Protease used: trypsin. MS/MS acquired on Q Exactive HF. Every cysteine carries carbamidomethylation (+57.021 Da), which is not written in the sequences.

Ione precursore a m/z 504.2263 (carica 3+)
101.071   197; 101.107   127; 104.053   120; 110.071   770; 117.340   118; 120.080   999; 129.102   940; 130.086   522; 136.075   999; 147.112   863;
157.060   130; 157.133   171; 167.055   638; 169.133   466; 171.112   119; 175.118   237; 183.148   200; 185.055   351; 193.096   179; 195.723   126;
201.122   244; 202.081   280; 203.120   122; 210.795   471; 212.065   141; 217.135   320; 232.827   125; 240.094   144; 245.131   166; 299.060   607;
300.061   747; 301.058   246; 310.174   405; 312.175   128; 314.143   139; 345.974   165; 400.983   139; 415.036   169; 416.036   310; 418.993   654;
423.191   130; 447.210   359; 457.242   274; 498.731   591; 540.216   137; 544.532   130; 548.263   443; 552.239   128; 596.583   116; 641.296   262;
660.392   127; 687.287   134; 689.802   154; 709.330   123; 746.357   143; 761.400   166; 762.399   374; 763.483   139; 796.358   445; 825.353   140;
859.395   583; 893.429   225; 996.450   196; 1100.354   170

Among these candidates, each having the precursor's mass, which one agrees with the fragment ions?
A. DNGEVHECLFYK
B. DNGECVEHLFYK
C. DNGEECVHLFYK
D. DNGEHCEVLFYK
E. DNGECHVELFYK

Answer: A
The matched b and y ions number 8 for A, 5 for B, 5 for C, 5 for D and 5 for E.

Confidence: 99%
Peaks accounted for: {"Imm-F": 120.08, "Imm-Y": 136.08, "y1-H2O": 129.10, "y1": 147.11, "Imm-H": 110.07, "y7^2": 498.73, "y6": 859.40, "y1-NH3": 130.09, "y8^2": 548.26, "y2": 310.17, "a2": 202.08, "y3": 457.24, "y10^2": 641.30, "y7": 996.45, "y11-NH3^2": 689.80, "b2-H2O": 212.07, "int HECL": 540.22, "Imm-K": 101.11}